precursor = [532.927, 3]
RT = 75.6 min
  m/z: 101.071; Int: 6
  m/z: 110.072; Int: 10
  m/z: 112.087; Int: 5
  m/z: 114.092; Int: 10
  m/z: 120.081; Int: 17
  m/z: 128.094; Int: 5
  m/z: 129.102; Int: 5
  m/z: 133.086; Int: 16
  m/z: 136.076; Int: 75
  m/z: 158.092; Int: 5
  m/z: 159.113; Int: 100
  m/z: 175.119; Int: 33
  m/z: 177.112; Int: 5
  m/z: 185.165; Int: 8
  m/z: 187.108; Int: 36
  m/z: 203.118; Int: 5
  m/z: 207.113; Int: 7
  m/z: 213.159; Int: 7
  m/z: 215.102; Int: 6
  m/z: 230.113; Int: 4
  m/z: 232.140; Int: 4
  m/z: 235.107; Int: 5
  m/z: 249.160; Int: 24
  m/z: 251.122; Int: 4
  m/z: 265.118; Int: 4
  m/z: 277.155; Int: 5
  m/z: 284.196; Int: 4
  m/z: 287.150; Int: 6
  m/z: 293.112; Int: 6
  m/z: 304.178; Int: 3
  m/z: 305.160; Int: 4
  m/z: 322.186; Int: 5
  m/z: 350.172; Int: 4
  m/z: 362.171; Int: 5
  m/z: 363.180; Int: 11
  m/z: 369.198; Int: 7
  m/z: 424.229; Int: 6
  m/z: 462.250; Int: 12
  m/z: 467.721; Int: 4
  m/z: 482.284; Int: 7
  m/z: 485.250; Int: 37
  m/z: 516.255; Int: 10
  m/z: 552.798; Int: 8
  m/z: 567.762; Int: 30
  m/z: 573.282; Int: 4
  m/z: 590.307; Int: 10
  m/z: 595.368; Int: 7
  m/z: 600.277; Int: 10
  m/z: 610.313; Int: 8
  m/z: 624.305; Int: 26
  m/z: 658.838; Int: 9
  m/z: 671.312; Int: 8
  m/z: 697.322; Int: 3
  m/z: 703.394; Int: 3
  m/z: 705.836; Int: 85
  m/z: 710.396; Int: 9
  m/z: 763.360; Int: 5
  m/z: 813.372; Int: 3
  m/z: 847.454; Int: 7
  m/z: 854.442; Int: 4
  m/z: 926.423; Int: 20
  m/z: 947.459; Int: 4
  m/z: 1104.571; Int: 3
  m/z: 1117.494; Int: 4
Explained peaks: y1 175.119; y2 322.186; y3 485.250; y4 600.277; y5 671.312; y9 2+ 567.762; y10 2+ 624.305; y11 2+ 705.836; b2 187.108; b3 350.172; b7 813.372; y1-NH3 158.092; y2-H2O 304.178; y2-NH3 305.160; y9-NH3 1117.494; y11-NH3 2+ 697.322; a2 159.113; YI-CO internal 249.160; YI internal 277.155; imm. Q 101.071; imm. R-NH3 112.087; imm. F 120.081; imm. Y 136.076
First choice: SVYIAEQLADYFR with a sodium ion in place of a proton (+21.982 Da) (unlocalised)
Assignment confidence: 0.90
Precursor neutral mass: 1595.759 Da

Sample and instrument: The enzyme used for digestion was trypsin. The fragmentation method was HCD, and the measurements were made on Q Exactive HF.